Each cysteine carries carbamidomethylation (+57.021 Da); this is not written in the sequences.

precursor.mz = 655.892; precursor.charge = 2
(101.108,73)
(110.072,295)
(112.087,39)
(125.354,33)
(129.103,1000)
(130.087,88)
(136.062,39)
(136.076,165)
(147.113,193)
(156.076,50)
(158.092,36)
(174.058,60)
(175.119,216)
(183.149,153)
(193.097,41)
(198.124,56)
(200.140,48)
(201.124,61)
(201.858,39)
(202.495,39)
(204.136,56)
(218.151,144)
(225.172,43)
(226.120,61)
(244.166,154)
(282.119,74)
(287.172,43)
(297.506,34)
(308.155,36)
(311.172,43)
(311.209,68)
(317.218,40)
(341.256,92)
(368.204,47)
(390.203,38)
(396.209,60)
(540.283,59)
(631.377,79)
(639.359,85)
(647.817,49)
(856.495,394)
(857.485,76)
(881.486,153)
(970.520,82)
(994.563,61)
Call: KVLNPQGSGIVAK, firm, 99%
Modified residues: none
Calculated monoisotopic mass: 1309.7718 Da
Explained intensity: 52%
Precursor neutral mass: 1309.769 Da
Labelled peaks:
- y1, 147.11
- y2, 218.15
- y3, 317.22
- y7, 631.38
- y9, 856.50
- y10, 970.52
- b3, 341.26
- b9, 881.49
- b10, 994.56
- y1-H2O, 129.10
- y1-NH3, 130.09
- y2-H2O, 200.14
- y2-NH3, 201.12
- a1, 101.11

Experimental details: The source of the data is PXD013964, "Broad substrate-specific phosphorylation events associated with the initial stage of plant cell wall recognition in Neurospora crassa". The biological material was derived from Neurospora crassa. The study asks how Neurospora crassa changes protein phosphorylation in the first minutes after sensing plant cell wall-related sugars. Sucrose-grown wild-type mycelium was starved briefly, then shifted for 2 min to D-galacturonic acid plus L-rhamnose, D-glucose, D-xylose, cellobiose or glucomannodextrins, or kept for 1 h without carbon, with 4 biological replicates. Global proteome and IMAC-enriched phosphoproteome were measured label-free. The sample: strain: FGSC 2489; genotype: wild type; medium: Vogel's salts, pre-grown on 2% sucrose; treatment: cellobiose; dose: 0.5%; time: 2 minute. The proteins were cleaved with trypsin. Which instrument? Q Exactive.